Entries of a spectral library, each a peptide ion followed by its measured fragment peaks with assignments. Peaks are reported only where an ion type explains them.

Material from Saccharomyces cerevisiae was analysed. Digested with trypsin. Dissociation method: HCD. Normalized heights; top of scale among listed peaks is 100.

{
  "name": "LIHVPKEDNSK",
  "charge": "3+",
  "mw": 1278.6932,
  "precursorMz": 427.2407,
  "peakList": [[817.4091, 100, "y7"], [209.1409, 75, "int HV-CO"], [110.0717, 65, "immonium H"], [237.1359, 63, "int HV"], [199.1814, 61, "a2"], [129.1029, 60, "y1-H2O"], [592.2615, 25, "y5"], [251.1524, 23, "int IH"], [351.8513, 22, "y9+++"], [409.2101, 16, "y7++"], [527.2740, 16, "y9++"], [364.2366, 16, "b3"], [350.2212, 16, "int IHV"], [916.4839, 13, "y8"], [800.3836, 13, "y7-NH3"], [458.7448, 12, "y8++"], [463.2183, 12, "y4"], [799.4031, 10, "y7-H2O"], [226.1562, 10, "int PK"], [348.1883, 10, "y3"], [147.1136, 9, "y1"], [130.0871, 9, "y1-NH3"], [720.3541, 7, "y6"], [584.2701, 6, "int PKEDN"], [389.5488, 5, "y10+++"]]
}
Probability correct: 99%

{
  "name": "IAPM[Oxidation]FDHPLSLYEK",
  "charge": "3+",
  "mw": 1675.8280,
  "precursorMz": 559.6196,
  "peakList": [[136.0761, 100, "immonium Y"], [157.1342, 84, "a2"], [110.0717, 80, "immonium H"], [147.1134, 78, "y1"], [849.4754, 54, "y7"], [120.0812, 51, "immonium F"], [129.1029, 48, "y1-H2O"], [130.0869, 43, "y1-NH3"], [185.1299, 43, "b2"], [639.3340, 39, "y5"], [746.8567, 37, "y12++"], [714.8683, 36, "y12-CH4SO++"], [498.2455, 35, "y12+++"], [425.2430, 35, "y7++"], [102.0555, 25, "immonium E"], [439.2197, 23, "y3"], [666.3370, 21, "y11-CH4SO++"], [698.3441, 21, "y11++"], [752.4061, 20, "y6"]]
}
Probability correct: 99%

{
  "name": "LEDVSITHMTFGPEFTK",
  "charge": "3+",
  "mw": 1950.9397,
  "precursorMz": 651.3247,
  "peakList": [[215.1399, 100, "a2"], [243.1348, 38, "b2"], [926.4635, 37, "y8"], [1057.5070, 34, "y9"], [358.1629, 30, "b3"], [120.0812, 28, "immonium F"], [678.3486, 27, "y6"], [110.0716, 27, "immonium H"], [248.1616, 24, "y2"], [187.1085, 23, "int VS"], [1295.6140, 21, "y11"], [1194.5668, 21, "y10"], [147.1132, 20, "y1"], [855.4171, 19, "y15++"], [825.4158, 18, "y7"], [102.0555, 17, "immonium E"], [129.1027, 16, "y1-H2O"], [748.3734, 16, "y13++"], [395.2316, 15, "y3"], [648.3106, 15, "y11++"], [621.3276, 14, "y5"], [284.1250, 14, "int GPE"], [597.7856, 13, "y10++"], [239.1159, 12, "int TH"], [130.0865, 11, "y1-NH3"], [302.1361, 10, "int DVS"], [215.1036, 9, "int DV"], [919.9382, 9, "y16++"], [173.1292, 9, "int SI-CO"], [245.0777, 9, "int ED"], [201.1234, 6, "int SI"], [227.1023, 6, "int PE"], [797.9070, 5, "y14++"], [230.1515, 5, "y2-H2O"], [910.9403, 5, "y16-H2O++"], [439.2331, 5, "int SITH"], [370.1558, 5, "int THM"], [1495.7303, 5, "y13"], [302.1741, 5, "int SIT"]]
}
Probability correct: 99%

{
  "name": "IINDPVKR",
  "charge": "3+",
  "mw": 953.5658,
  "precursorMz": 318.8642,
  "peakList": [[499.3373, 100, "y4"], [250.1726, 42, "y4++"], [728.4068, 38, "y6"], [614.3647, 24, "y5"], [175.1197, 21, "y1"], [199.1819, 21, "a2"], [364.7065, 16, "y6++"], [303.2172, 14, "y2"], [421.2523, 14, "y7++"], [402.2878, 13, "y3"], [230.0787, 11, "int ND"], [202.0835, 10, "int ND-CO"], [356.1948, 10, "y6-NH3++"], [307.6864, 9, "y5++"], [169.1344, 8, "int PV-CO"], [228.1355, 7, "int IN"], [711.3839, 7, "y6-NH3"], [343.1642, 6, "int IND"], [101.1077, 4, "immonium K"], [482.3121, 4, "y4-NH3"], [412.7365, 4, "y7-NH3++"], [286.1891, 3, "y2-NH3"], [227.1757, 3, "b2"], [197.1298, 3, "int PV"]]
}
Probability correct: 99%

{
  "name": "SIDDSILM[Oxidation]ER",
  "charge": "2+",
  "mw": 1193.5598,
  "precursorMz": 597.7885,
  "peakList": [[173.1290, 100, "a2"], [930.4562, 41, "y8-CH4SO"], [994.4435, 30, "y8"], [201.1242, 21, "b2"], [175.1199, 20, "y1"], [564.2867, 14, "y4"], [700.4039, 14, "y6-CH4SO"], [764.3962, 11, "y6"], [879.4283, 10, "y7"], [815.4350, 10, "y7-CH4SO"], [677.3706, 8, "y5"], [500.2882, 8, "y4-CH4SO"], [102.0557, 5, "immonium E"], [451.1983, 5, "y3"]]
}
Probability correct: 99%